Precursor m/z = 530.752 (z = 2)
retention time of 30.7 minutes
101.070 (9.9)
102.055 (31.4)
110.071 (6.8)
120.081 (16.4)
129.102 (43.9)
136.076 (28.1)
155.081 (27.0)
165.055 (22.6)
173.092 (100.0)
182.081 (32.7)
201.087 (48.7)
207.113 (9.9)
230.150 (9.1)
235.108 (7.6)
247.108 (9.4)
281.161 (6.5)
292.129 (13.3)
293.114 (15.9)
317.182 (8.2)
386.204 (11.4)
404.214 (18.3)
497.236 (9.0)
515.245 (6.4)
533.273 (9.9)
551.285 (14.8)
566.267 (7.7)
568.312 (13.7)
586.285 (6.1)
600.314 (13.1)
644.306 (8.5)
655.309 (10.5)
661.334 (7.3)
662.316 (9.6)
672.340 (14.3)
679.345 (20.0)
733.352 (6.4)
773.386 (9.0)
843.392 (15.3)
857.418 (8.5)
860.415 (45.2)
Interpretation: AESTKSFQY
How sure: 99%
Alternative assignments: none
Mods: none
Chemical formula: C47H69N11O17
Protein: AP-4 complex subunit epsilon-1 (AP4E1, Q9UPM8)
Protein positions: 982-990
Organism: Homo sapiens
Precursor neutral mass: 1059.489 Da
Order not shown by the fragments: A1-E2, K5-Q8
Marked peaks: 101.070 imm Q, 102.055 imm E, 120.081 imm F, 136.076 imm Y, 173.092 a2, 182.081 y1, 201.087 b2, 207.113 int(SF-CO), 230.150 int(TK), 235.108 int(SF), 292.129 y2-H2O, 293.114 y2-NH3, 317.182 int(STK), 404.214 int(STKS), 586.285 b6-H2O, 655.309 y5-NH3, 672.340 y5, 733.352 b7-H2O, 773.386 y6, 843.392 y7-NH3, 860.415 y7

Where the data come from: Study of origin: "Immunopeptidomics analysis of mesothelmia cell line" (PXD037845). In terms of species, the sample is from Homo sapiens. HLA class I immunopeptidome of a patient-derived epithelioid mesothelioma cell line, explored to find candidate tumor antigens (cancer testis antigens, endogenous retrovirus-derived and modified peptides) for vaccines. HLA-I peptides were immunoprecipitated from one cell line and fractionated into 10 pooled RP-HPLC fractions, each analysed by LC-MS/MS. Keep in mind that nobody digested this sample with a protease before measuring it. Source instrument: Orbitrap Fusion.